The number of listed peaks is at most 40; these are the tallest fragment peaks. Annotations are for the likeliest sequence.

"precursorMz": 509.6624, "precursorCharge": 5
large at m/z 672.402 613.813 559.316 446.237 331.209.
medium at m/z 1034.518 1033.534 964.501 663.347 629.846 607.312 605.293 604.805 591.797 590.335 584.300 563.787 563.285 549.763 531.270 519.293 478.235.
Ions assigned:
y4 519.293
y5 +A 590.335
y8 2+ +D(ca)LV 478.235
y10 2+ +GL 563.285
y11 2+ +T 613.813
y12 2+ +V 663.347
b9 1033.534
y11-H2O 2+ 604.805
y11-NH3 2+ 605.293
y10 2+ 13C 563.787
Candidate: LQVEHPVTEWVTGLDLVAMQIK with a calcium ion in place of two protons (+37.947 Da) (unlocalised) [about even, 40%]
Neutral mass: 2543.276 Da

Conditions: Species sampled: Myxococcus xanthus DK 1622. The sample: strain: DK1622 background; material: cells. The protease used was trypsin. Data were collected with HCD fragmentation on Orbitrap Exploris 480.